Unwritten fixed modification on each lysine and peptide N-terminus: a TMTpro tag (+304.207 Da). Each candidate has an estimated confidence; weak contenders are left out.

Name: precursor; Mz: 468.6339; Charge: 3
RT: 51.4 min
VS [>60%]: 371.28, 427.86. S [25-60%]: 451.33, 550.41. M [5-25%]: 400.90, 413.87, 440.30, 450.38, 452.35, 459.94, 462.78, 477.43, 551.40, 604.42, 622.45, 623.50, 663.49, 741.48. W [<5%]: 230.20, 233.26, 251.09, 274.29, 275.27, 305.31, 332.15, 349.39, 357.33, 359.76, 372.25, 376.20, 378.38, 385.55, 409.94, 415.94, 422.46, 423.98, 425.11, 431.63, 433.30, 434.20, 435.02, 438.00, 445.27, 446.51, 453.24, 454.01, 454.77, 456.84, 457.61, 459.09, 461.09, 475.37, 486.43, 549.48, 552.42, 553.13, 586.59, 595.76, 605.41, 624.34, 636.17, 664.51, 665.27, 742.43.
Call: AVEHLVK
Probability: 98%
Mods: only the fixed ones
Calculated mass: 1402.8793 Da
Error: +0.4 ppm
Bonds covered: 5 of 6
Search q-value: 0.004
Order not fixed by the main ion series: V2-E3
Labelled peaks:
b4++ 371.28
b1 376.20
y4++ 400.90
b5++ 427.86
y1 451.33
y1 isotope 452.35
p-H2O+++ 462.78
b6++ 477.43
y2 550.41
y2 isotope 551.40
b3 604.42
b3 isotope 605.41
y3 663.49
y3 isotope 664.51
b4 741.48
b4 isotope 742.43

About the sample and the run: Digestion was done with trypsin. The spectra come from Orbitrap Fusion Lumos, and fragmentation was by CID. Fragments were measured at unit resolution, so match them within 0.5 m/z.